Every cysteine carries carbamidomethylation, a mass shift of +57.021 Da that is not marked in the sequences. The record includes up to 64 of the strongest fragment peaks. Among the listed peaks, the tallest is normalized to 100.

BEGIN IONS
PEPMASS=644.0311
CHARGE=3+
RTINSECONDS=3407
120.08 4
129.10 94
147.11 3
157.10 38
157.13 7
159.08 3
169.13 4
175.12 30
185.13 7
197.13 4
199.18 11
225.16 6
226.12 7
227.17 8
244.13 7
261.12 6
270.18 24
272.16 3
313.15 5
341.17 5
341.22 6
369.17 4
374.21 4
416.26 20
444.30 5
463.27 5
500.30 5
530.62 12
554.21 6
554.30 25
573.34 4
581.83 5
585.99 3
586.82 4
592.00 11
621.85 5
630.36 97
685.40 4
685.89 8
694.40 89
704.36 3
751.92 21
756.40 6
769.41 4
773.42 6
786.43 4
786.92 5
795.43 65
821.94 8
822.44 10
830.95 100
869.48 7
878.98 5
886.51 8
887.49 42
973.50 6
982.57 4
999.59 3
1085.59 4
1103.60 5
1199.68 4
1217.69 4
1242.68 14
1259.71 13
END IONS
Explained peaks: y1 +R at 175.12; y3 +LR at 444.30; y4 +E at 573.34; y6 +AE at 773.42; y7 +L at 886.51; y8 +I at 999.59; y8(2+) at 500.30; y9(2+) +Y at 581.83; y10 +P at 1259.71; y10(2+) at 630.36; y11(2+) +K at 694.40; y12(2+) +D at 751.92; y13(2+) +S at 795.43; y13(3+) at 530.62; y14(2+) +A at 830.95; y14(3+) at 554.30; y15(2+) +L at 887.49; y15(3+) at 592.00; b1 +[Carbamyl]-I at 157.10; b2 +L at 270.18; b3 +A at 341.22; y6-NH3 at 756.40; y7-NH3 at 869.48; y8-NH3 at 982.57; y10-NH3 at 1242.68; y10-NH3(2+) at 621.85; y11-H2O(2+) at 685.40; y11-NH3(2+) at 685.89; y13-H2O(2+) at 786.43; y13-NH3(2+) at 786.92; y14-H2O(2+) at 821.94; y14-NH3(2+) at 822.44; y15-NH3(2+) at 878.98; a1 at 129.10; internal-LA-CO at 157.13; internal-AS at 159.08; internal-LA at 185.13; internal-IL-CO at 199.18; internal-IL at 227.17; internal-DK at 244.13; internal-PY at 261.12; internal-LAS at 272.16; internal-PYI at 374.21
Likeliest peptide: [Carbamyl]-ILASDKPYILAEELRR
Reliability: 99%
Chemical formula: C86H144N24O26
Calculated monoisotopic mass: 1929.0684 Da
Share of listed intensity explained: 88%
Neutral mass: 1929.071 Da

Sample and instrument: Organism(s): Homo sapiens. Enzyme used for proteolysis: trypsin. The data were collected using HCD fragmentation.